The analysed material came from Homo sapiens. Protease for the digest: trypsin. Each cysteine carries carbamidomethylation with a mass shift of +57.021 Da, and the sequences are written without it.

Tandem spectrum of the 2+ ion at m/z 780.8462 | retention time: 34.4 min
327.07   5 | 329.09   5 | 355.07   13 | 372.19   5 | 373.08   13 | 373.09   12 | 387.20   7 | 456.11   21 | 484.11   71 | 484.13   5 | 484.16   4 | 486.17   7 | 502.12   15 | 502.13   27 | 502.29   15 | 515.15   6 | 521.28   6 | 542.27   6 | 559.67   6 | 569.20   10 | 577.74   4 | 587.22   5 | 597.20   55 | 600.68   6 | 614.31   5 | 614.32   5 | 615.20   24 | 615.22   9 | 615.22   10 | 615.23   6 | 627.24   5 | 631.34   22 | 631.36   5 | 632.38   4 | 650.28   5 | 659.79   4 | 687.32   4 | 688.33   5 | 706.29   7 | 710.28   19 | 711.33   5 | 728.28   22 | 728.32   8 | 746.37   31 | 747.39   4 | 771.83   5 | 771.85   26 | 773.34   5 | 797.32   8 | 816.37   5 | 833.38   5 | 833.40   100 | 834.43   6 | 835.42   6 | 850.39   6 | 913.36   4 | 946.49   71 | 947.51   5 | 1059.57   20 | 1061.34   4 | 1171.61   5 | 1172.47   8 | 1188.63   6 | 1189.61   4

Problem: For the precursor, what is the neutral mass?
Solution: From (m/z − 1.00728) × 2 we get 1559.678 Da.

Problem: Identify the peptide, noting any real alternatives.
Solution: EY(ph)ELLSDELNQK
Confidence: 0.99

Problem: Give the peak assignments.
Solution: y4 at 502.29 | y5 at 631.34 | y6 at 746.37 | y7 at 833.40 | y8 at 946.49 | y9 at 1059.57 | y10 at 1188.63 | b2 at 373.08 | b3 at 502.12 | b4 at 615.20 | b5 at 728.28 | b9 at 1172.47 | y3-17 at 372.19 | y5-17 at 614.31 | y7-17 at 816.37 | y9-18(2+) at 521.28 | y10-17 at 1171.61 | b2-18 at 355.07 | b3-18 at 484.11 | b4-18 at 597.20 | b5-18 at 710.28 | b6-18 at 797.32 | parent-18(2+) at 771.85

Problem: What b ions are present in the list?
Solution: b2, b3, b4, b5 and b9.

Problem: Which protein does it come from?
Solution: Kinesin-1 heavy chain (KIF5B, P33176), residues 515 to 526.